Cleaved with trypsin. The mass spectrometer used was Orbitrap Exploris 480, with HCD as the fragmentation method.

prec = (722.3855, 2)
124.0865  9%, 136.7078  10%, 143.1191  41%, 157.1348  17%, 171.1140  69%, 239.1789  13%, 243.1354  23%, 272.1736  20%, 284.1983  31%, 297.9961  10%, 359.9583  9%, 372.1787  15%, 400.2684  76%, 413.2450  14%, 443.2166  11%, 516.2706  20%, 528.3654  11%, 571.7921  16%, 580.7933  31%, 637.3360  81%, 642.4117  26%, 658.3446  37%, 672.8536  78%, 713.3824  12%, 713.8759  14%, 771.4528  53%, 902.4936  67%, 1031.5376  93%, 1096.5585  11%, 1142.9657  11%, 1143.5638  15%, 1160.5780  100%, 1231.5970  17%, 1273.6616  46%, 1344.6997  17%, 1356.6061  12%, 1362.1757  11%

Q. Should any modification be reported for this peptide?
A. Modifications to report: none.

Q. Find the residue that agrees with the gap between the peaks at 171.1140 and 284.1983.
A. It works out to 113.0843, which fits leucine or isoleucine (L/I) (residue mass 113.0841).

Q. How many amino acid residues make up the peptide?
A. 12 residues in total.

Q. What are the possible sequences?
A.
- VALEEMENKPRK 99%

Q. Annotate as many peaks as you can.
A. 143.1191 a2, 171.1140 b2, 243.1354 int. LE, 284.1983 b3, 372.1787 int. LEE, 400.2684 y3, 413.2450 b4, 443.2166 int. ALEE, 516.2706 y8++, 528.3654 y4, 571.7921 y9-H2O++, 580.7933 y9++, 637.3360 y10++, 642.4117 y5, 672.8536 y11++, 713.3824 precursor-H2O++, 713.8759 precursor-NH3++, 771.4528 y6, 902.4936 y7, 1031.5376 y8, 1143.5638 y9-NH3, 1160.5780 y9, 1273.6616 y10, 1344.6997 y11

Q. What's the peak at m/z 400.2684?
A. m/z 400.2684 is assigned as y3, that is, the last 3 residues (PRK), charge 1+.